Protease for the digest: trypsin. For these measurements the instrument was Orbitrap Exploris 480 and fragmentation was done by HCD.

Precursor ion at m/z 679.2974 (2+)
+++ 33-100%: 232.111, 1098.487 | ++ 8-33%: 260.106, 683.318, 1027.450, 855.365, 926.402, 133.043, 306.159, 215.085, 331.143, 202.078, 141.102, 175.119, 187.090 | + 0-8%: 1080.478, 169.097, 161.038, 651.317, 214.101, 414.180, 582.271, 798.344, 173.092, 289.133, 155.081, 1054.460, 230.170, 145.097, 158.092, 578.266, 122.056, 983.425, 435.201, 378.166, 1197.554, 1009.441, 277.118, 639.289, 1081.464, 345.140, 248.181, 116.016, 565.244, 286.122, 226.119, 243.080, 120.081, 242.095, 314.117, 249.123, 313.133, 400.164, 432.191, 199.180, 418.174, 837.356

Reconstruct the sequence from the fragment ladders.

A precursor at m/z 679.2974 with charge 2+ means a neutral mass of 1356.580 Da.

y ions in order from the C-terminus, measured from water plus a proton (19.018):
y1 175.119: +156.101 = R
y2 306.159: +131.040 = M
y3 435.201: +129.042 = E
y4 582.271: +147.070 = F
y5 683.318: +101.047 = T
y6 798.344: +115.026 = D
y7 855.365: +57.021 = G
y8 926.402: +71.037 = A
y9 1027.450: +101.048 = T
y10 1098.487: +71.037 = A
y11 1197.554: +99.067 = V
From: last y ion; to: whole peptide (MH+); difference: 160.03 = C(+57.02)

The b series is read from the N-terminus and starts from a proton (1.007):
b2 260.106: +259.099 = a gap that may be C(+57.02) + V, or M + Q (this step gives no order)
b3 331.143: +71.037 = A
b4 432.191: +101.048 = T

So the match is C(+57.02)VATAGDTFEMR, and its mass works out to 1356.580 Da.

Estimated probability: 0.99
Ions assigned: 232.111 a2, 1098.487 y10, 260.106 b2, 683.318 y5, 1027.450 y9, 855.365 y7, 926.402 y8, 133.043 a1, 306.159 y2, 331.143 b3, 175.119 y1, 1080.478 y10-H2O, 414.180 b4-H2O, 582.271 y4, 798.344 y6, 173.092 internal-AT, 289.133 y2-NH3, 155.081 internal-AT-H2O, 145.097 internal-AT-CO, 158.092 y1-NH3, 435.201 y3, 378.166 internal-TFE, 1197.554 y11, 1009.441 y9-H2O, 277.118 internal-FE, 1081.464 y10-NH3, 345.140 internal-TAGD, 565.244 y4-NH3, 120.081 Imm-F, 242.095 b2-H2O, 249.123 internal-TF, 313.133 b3-H2O, 432.191 b4, 418.174 y3-NH3, 837.356 y7-H2O